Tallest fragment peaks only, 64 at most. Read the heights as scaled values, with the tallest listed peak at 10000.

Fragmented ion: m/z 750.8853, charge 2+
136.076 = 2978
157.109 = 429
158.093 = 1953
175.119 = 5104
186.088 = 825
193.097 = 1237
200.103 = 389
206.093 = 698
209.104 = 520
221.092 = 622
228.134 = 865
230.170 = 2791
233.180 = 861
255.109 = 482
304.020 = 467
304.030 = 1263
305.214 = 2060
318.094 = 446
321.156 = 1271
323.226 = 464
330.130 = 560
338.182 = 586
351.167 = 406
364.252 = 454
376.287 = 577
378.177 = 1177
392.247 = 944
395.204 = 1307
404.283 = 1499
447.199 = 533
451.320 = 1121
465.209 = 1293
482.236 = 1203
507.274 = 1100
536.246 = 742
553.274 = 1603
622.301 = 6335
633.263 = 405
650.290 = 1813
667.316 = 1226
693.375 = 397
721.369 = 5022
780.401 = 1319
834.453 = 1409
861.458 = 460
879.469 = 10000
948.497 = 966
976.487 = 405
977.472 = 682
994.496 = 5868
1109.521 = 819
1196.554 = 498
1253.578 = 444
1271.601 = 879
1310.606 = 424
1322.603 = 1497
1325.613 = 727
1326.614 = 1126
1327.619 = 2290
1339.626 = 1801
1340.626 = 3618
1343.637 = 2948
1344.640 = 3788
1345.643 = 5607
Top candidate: (+304.21)-SDDVINASGYR
Match probability: 99%
Modified residues: a TMTpro tag on the N-terminus; Bonds covered: 10 of 10; Protein: medium-chain acyl-CoA ligase (Acsm1, A0A0G2K125); Location: 548-558; Species: Rattus norvegicus; Neutral mass: 1499.756 Da; Order not fixed by the main ion series: none
Fragment annotation: [(175.119, "y_1"), (338.182, "y_2"), (395.204, "y_3"), (482.236, "y_4"), (553.274, "y_5"), (667.316, "y_6"), (780.401, "y_7"), (879.469, "y_8"), (994.496, "y_9"), (1109.521, "y_10"), (392.247, "b_1"), (507.274, "b_2"), (622.301, "b_3"), (721.369, "b_4"), (834.453, "b_5"), (948.497, "b_6"), (157.109, "y_1-H2O"), (158.093, "y_1-NH3"), (321.156, "y_2-NH3"), (378.177, "y_3-NH3"), (465.209, "y_4-NH3"), (536.246, "y_5-NH3"), (650.290, "y_6-NH3"), (861.458, "y_8-H2O"), (976.487, "y_9-H2O"), (977.472, "y_9-NH3"), (364.252, "a_1"), (693.375, "a_4"), (186.088, "internal NA"), (193.097, "internal GY-CO"), (221.092, "internal GY"), (228.134, "internal IN"), (330.130, "internal DDV"), (136.076, "imm. Y"), (305.214, "whole tag")]

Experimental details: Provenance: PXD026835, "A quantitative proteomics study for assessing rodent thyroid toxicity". Source species: Rattus norvegicus. The proteins underwent trypsin digestion. Fragment spectra were generated by HCD and measured on Q Exactive HF.